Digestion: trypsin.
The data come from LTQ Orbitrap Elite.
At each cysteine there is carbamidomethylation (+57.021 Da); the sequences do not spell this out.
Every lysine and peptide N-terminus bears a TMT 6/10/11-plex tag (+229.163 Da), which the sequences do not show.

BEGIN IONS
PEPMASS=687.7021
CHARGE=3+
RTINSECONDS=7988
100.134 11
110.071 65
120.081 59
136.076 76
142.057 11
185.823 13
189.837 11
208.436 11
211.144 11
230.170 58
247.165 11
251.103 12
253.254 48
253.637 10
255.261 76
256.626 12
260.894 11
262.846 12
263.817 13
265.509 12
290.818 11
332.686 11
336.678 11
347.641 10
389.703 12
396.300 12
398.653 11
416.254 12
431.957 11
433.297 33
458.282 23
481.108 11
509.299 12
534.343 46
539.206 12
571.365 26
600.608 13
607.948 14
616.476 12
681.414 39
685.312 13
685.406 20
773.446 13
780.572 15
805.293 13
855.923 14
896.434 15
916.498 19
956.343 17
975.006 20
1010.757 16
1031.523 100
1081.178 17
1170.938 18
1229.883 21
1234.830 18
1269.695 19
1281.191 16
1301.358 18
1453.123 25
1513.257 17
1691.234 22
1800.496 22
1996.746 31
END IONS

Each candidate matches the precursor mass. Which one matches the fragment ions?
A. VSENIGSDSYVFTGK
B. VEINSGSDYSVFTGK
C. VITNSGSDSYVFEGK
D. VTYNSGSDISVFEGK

(B)

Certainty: high
Annotation:
433.297 → y2
534.343 → y3
681.414 → y4
458.282 → b2
571.365 → b3
685.406 → b4
916.498 → b7
1031.523 → b8
120.081 → F immonium
136.076 → Y immonium
230.170 → whole tag